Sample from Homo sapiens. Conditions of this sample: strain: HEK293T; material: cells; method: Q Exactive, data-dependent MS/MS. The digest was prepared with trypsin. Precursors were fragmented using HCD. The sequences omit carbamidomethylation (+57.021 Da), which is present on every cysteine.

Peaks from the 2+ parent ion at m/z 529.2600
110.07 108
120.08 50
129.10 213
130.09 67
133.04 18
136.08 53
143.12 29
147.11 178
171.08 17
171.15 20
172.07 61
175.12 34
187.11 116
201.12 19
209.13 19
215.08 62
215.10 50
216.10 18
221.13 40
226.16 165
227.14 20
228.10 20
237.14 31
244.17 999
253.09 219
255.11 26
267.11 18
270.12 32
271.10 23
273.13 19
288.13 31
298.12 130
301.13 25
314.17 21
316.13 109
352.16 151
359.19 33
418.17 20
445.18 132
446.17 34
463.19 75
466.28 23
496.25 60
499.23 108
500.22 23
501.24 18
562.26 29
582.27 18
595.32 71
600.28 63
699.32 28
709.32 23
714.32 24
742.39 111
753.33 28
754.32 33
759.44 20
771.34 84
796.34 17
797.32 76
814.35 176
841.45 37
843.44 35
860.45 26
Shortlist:
- [Carbamyl]-GNTFVHDPK - high, 99%
Mods: carbamylation on the N-terminus | Protein match: DNA repair protein RAD50 (RAD50, Q92878) | Species: Homo sapiens | Residues the ladder does not order: G1-N2
Interpreted peaks:
110.07 108 Imm-H
120.08 50 Imm-F
129.10 213 y1-H2O
130.09 67 y1-NH3
133.04 18 ?
136.08 53 ?
143.12 29 ?
147.11 178 y1
171.08 17 ?
171.15 20 ?
172.07 61 ?
175.12 34 ?
187.11 116 ?
201.12 19 ?
209.13 19 ?
215.08 62 b2
215.10 50 ?
216.10 18 ?
221.13 40 ?
226.16 165 y2-H2O
227.14 20 y2-NH3
228.10 20 ?
237.14 31 int(VH)
244.17 999 y2
253.09 219 int(HD)
255.11 26 ?
267.11 18 ?
270.12 32 ?
271.10 23 ?
273.13 19 ?
288.13 31 a3
298.12 130 b3-H2O
301.13 25 ?
314.17 21 ?
316.13 109 b3
352.16 151 int(VHD)
359.19 33 y3
418.17 20 ?
445.18 132 b4-H2O
446.17 34 b4-NH3
463.19 75 b4
466.28 23 ?
496.25 60 y4
499.23 108 int(FVHD)
500.22 23 ?
501.24 18 ?
562.26 29 b5
582.27 18 ?
595.32 71 y5
600.28 63 ?
699.32 28 b6
709.32 23 ?
714.32 24 ?
742.39 111 y6
753.33 28 ?
754.32 33 ?
759.44 20 ?
771.34 84 ?
796.34 17 b7-H2O
797.32 76 b7-NH3
814.35 176 b7
841.45 37 ?
843.44 35 y7
860.45 26 ?